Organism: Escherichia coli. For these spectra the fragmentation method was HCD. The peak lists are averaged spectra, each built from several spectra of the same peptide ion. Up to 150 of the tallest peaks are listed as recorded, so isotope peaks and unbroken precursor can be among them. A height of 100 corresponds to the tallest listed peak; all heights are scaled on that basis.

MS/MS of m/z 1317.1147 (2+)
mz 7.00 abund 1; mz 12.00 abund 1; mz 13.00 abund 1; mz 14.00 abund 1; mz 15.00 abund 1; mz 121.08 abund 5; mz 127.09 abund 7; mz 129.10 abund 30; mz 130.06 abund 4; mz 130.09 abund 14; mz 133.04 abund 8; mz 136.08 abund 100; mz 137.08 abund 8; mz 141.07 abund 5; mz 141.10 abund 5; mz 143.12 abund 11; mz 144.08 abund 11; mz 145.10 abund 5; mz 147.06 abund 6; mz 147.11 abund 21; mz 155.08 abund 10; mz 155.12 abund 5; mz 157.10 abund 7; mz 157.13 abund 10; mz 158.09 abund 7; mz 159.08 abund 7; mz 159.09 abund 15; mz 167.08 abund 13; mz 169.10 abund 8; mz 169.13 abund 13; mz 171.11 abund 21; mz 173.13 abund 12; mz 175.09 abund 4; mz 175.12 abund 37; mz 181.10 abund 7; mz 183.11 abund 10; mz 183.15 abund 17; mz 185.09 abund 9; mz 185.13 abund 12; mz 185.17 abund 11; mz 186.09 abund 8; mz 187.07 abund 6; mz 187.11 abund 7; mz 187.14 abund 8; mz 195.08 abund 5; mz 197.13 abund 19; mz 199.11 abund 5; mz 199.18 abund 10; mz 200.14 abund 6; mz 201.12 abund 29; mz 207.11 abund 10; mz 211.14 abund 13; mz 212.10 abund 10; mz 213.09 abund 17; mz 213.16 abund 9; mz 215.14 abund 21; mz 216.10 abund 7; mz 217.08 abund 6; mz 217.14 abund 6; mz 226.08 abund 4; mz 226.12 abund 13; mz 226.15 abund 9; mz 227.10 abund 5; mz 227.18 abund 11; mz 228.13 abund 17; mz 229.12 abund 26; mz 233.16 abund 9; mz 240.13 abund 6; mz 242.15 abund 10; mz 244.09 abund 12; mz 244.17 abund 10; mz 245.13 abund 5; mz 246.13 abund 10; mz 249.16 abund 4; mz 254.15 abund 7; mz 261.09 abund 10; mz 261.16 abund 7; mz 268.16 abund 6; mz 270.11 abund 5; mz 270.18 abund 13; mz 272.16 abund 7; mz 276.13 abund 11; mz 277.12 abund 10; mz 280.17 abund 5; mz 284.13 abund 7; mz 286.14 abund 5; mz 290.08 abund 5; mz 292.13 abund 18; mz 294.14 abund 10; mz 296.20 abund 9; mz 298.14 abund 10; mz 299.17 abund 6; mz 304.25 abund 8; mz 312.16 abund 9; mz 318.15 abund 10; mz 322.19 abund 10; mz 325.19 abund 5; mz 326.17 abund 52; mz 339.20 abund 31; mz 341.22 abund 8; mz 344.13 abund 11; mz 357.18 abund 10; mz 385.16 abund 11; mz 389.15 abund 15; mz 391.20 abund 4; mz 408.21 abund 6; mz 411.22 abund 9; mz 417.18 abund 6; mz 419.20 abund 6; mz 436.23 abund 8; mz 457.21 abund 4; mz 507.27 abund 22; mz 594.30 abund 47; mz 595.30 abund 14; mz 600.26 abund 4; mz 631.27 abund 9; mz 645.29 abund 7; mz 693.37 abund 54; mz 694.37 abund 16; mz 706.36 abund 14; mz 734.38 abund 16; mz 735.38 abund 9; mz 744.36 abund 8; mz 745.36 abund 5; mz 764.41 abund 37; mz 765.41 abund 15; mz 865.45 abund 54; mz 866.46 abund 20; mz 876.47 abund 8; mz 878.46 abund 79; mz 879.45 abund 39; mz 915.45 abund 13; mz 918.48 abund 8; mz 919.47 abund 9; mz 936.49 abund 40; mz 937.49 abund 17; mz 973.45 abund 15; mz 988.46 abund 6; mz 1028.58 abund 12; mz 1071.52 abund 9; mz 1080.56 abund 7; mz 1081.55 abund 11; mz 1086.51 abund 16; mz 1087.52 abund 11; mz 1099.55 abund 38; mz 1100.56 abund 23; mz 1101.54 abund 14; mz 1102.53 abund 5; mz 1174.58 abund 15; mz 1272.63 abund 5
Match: VEC(+57.02)LELDNLM(+15.99)ETAYATAVSANFR
Confidence: 0.99
Theoretical neutral mass: 2632.2149 Da; Explained intensity: 39%; Backbone bonds with an ion: 15 of 22; Protein match: Succinate dehydrogenase flavoprotein subunit (sdhA, P0AC41); Species: Escherichia coli
Peak labels:
133.04 → imm. C(cam)
136.08 → imm. Y
137.08 → imm. Y iso1
158.09 → y(1)-17
175.12 → y(1)
201.12 → a(2)
229.12 → b(2)
254.15 → int(TAV-18)
272.16 → int(TAV)
322.19 → y(2)
389.15 → b(3)
419.20 → y(3)-17
436.23 → y(3)
507.27 → y(4)
594.30 → y(5)
595.30 → y(5) iso1
631.27 → b(5)
693.37 → y(6)
694.37 → y(6) iso1
744.36 → b(6)
745.36 → b(6) iso1
764.41 → y(7)
765.41 → y(7) iso1
865.45 → y(8)
866.46 → y(8) iso1
918.48 → y(9)-18
919.47 → y(9)-17
936.49 → y(9)
937.49 → y(9) iso1
1081.55 → y(10)-18
1086.51 → b(9)
1087.52 → b(9) iso1
1099.55 → y(10)
1100.56 → y(10) iso1
1101.54 → y(10) iso2
1102.53 → y(10) iso3